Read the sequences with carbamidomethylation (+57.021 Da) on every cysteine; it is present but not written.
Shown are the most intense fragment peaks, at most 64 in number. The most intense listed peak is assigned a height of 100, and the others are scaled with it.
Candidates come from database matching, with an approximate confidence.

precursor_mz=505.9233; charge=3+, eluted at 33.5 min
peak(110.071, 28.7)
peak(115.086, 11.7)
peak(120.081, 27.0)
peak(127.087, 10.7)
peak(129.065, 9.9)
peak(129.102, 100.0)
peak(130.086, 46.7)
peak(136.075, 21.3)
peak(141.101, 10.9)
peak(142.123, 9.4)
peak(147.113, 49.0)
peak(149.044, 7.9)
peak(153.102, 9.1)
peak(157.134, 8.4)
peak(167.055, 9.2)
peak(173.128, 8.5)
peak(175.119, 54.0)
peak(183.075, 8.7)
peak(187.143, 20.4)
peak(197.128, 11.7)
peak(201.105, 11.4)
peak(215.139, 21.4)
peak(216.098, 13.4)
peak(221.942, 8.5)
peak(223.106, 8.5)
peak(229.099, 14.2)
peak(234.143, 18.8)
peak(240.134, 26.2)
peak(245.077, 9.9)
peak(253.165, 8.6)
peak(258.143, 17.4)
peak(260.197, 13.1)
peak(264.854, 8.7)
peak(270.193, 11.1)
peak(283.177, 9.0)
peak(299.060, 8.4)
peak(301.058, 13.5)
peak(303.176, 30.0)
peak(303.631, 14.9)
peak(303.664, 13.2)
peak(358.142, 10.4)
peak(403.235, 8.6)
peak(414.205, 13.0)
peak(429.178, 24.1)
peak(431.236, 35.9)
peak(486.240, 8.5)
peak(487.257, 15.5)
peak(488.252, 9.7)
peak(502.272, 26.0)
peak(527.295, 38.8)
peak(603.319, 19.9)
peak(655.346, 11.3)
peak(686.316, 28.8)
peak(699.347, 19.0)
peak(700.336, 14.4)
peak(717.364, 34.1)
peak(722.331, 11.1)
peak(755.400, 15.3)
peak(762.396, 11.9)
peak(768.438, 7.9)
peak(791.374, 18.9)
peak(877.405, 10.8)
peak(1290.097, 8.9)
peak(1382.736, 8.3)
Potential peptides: {"KEPMEALNTAQGAR": "99%"}
PTMs: none
Elemental formula: C62H106N20O22S
Monoisotopic mass: 1514.7511 Da
Mass error: -2.0 ppm
Intensity explained: 31%
Bonds covered: 9 of 13
Protein: Transmembrane protein 65 (TMEM65, Q6PI78)
Position in protein: 60-73
Measured neutral mass: 1514.748 Da
Residues the ladder does not order: K1-E2, P3-M4, E5-A6, G12-A13
Peak identities: y1 = 175.119, b2-H2O = 240.134, b2 = 258.143, y3 = 303.176, internal-EPM = 358.142, y4-NH3 = 414.205, internal-PMEA = 429.178, y4 = 431.236, b4 = 486.240, y5 = 502.272, y6 = 603.319, b6 = 686.316, y7-H2O = 699.347, y7-NH3 = 700.336, y7 = 717.364

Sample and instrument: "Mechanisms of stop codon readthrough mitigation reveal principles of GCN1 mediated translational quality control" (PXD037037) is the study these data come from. Species listed for the study: Caenorhabditis elegans and Homo sapiens. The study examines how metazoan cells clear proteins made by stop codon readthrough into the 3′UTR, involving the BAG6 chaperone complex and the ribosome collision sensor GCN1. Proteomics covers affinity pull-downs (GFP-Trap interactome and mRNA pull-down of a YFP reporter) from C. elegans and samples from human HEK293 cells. Peptides were produced with trypsin as the protease. Instrument used: Q Exactive HF. Fragmentation used: HCD.